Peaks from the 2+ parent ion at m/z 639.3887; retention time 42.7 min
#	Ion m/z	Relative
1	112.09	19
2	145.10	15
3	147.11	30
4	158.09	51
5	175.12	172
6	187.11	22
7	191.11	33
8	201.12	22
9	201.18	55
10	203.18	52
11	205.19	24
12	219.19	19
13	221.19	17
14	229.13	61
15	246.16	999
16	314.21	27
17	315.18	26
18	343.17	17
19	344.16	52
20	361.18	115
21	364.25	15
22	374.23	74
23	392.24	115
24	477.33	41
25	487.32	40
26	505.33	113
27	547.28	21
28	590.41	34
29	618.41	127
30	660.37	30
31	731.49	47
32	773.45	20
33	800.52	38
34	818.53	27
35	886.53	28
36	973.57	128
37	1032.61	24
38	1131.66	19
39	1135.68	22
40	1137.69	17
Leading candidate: [iTRAQ8plex]-SLLLSVN[Deamidated]AR (prob. 99%)
Modified residues: an iTRAQ 8-plex tag on the N-terminus and deamidation on N7
Matched intensity: 80%
Bonds covered: 8 of 8
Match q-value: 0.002
Precursor neutral mass: 1276.763 Da
Stretches of unproven order: none
Fragment matches: 175.12: y1 | 246.16: y2 | 361.18: y3 | 547.28: y5 | 660.37: y6 | 773.45: y7 | 886.53: y8 | 392.24: b1 | 505.33: b2 | 618.41: b3 | 731.49: b4 | 818.53: b5 | 1032.61: b7 | 158.09: y1-NH3 | 229.13: y2-NH3 | 343.17: y3-H2O | 344.16: y3-NH3 | 487.32: b2-H2O | 800.52: b5-H2O | 364.25: a1 | 477.33: a2 | 590.41: a3 | 187.11: int SV | 201.12: int LS | 112.09: imm(R-NH3)

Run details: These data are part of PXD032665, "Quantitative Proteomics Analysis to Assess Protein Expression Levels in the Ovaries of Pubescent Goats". Material from Capra hircus was analysed. The sample: strain: Anhui white goat; material: ovary; itraq mix: prepubertal and pubertal ovaries. The digesting enzyme was trypsin. The experiment used Q Exactive HF as its mass spectrometer.